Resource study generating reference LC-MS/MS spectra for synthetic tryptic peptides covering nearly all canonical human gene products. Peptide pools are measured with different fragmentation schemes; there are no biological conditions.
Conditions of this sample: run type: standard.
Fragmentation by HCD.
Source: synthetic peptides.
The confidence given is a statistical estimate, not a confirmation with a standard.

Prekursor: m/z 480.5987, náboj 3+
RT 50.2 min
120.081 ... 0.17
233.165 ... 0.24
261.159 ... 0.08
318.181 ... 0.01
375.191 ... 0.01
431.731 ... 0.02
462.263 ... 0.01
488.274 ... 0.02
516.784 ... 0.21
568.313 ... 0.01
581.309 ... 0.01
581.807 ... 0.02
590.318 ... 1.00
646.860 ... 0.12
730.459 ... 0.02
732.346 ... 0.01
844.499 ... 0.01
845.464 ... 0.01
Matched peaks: 120.081 immonium F, 233.165 a2, 261.159 b2, 318.181 int LFG, 375.191 y6++, 431.731 y7++, 462.263 y3, 488.274 y8++, 516.784 y9++, 581.309 y10-H2O++, 581.807 y10-NH3++, 590.318 y10++, 646.860 y11++, 732.346 y6-NH3
Assignment: FLFGLLSAERMR (very high)
Share of listed intensity explained: 98%; Cleavages seen: 7 of 11; Neutral mass: 1438.774 Da